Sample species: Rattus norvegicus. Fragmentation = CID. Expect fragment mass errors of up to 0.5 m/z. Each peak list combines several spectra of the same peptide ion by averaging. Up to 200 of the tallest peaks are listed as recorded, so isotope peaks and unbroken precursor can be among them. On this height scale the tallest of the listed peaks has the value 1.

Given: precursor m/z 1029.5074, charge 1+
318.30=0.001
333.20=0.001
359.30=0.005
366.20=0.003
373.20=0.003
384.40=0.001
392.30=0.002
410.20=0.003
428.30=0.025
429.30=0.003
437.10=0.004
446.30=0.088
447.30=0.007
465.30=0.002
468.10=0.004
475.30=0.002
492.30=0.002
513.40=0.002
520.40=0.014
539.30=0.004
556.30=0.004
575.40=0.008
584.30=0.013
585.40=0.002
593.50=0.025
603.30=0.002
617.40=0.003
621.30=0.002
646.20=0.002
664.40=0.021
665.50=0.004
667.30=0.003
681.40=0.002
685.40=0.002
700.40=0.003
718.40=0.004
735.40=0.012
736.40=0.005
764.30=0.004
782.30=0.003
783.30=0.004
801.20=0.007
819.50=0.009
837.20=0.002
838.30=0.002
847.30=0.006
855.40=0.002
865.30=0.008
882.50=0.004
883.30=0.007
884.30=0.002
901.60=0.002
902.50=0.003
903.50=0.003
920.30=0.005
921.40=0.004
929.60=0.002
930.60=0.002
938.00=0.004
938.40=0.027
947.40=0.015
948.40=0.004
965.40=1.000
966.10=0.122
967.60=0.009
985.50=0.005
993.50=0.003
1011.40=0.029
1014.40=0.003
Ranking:
1. M[Oxidation]FAAFPTTK: high
Chemical formula: C48H72N10O13S
Explained intensity: 11%
Cleavages seen: 3 of 8
Protein match: Hemoglobin subunit alpha-1/2 (Hba1, P01946)
Residues: 33-41
Organism: Rattus norvegicus
Interpreted peaks: 428.30 = y(4)-H2O; 429.30 = y(4)-H2O M+1; 446.30 = y(4); 447.30 = y(4) M+1; 593.50 = y(5); 664.40 = y(6); 665.50 = y(6) M+1